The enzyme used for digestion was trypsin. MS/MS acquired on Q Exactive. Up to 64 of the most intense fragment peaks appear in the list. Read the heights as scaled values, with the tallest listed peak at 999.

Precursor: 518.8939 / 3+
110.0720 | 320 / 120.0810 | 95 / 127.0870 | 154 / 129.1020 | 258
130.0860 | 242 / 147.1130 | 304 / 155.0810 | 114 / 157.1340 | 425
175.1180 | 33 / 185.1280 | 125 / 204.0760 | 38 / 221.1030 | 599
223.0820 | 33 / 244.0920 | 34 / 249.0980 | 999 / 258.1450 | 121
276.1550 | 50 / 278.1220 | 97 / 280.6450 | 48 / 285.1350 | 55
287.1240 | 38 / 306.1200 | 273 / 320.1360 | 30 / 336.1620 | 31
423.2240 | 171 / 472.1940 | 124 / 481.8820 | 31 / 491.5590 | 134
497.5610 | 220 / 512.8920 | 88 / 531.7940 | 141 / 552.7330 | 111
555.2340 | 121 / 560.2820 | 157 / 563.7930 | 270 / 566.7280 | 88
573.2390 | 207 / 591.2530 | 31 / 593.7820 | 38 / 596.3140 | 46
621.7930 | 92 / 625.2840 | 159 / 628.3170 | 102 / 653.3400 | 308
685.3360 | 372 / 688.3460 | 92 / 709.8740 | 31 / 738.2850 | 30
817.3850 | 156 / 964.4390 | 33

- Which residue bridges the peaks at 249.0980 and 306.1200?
  With a residue mass of 57.0215, glycine (G) matches the gap of 57.0220.

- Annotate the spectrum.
    110.0720 immonium H
  120.0810 immonium F
  127.0870 internal GP-CO
  129.1020 y1-H2O
  130.0860 y1-NH3
  147.1130 y1
  155.0810 internal GP
  221.1030 a2
  249.0980 b2
  258.1450 y2-H2O
  276.1550 y2
  278.1220 a3
  280.6450 y4^2
  285.1350 internal HF
  287.1240 b6-H2O^2
  306.1200 b3
  336.1620 y5-NH3^2
  423.2240 y3
  472.1940 b5-H2O
  481.8820 y12^3
  497.5610 parent-CH4SO^3
  512.8920 parent-H2O^3
  560.2820 y4
  566.7280 b10^2
  573.2390 b6-H2O
  591.2530 b6
  625.2840 y10^2
  688.3460 y5
  738.2850 b7
  817.3850 y6

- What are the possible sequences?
  (pyro)-QHGPSTM(ox)EQHFEK (prob. 99%)